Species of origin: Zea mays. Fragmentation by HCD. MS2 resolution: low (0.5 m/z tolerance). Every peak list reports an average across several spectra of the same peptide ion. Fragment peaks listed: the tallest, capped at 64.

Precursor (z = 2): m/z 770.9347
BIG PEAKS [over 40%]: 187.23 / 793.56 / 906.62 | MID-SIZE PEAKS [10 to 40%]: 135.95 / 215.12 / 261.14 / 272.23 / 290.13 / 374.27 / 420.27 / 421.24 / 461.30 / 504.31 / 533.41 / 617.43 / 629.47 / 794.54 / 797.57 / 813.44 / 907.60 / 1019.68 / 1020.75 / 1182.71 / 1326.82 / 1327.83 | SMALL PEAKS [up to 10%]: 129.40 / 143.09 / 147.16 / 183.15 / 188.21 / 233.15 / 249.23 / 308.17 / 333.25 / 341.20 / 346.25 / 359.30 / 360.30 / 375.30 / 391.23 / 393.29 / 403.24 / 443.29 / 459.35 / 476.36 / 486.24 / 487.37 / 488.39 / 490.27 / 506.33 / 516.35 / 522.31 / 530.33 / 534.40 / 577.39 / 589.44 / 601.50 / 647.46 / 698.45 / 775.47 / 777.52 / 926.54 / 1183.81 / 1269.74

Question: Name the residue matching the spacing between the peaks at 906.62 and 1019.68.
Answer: The spacing comes out at 113.06. That corresponds to leucine or isoleucine (L/I), residue mass 113.08.

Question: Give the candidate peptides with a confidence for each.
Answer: TLGSYILPYISSVK, very high, 99%

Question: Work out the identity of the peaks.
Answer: 187.23: a2; 793.56: y7; 906.62: y8; 1019.68: y9; 1326.82: y12; 215.12: b2; 794.54: y7 M+1; 907.60: y8 M+1; 420.27: y4; 1327.83: y12 M+1; 1182.71: y10; 504.31: b5-H2O; 272.23: b3; 533.41: y5; 1020.75: y9 M+1; 617.43: b6-H2O; 333.25: y3; 341.20: b4-H2O; 359.30: b4; 403.24: y4-NH3; 522.31: b5; 147.16: y1; 1269.74: y11; 775.47: y7-H2O; 1183.81: y10 M+1; 516.35: y5-NH3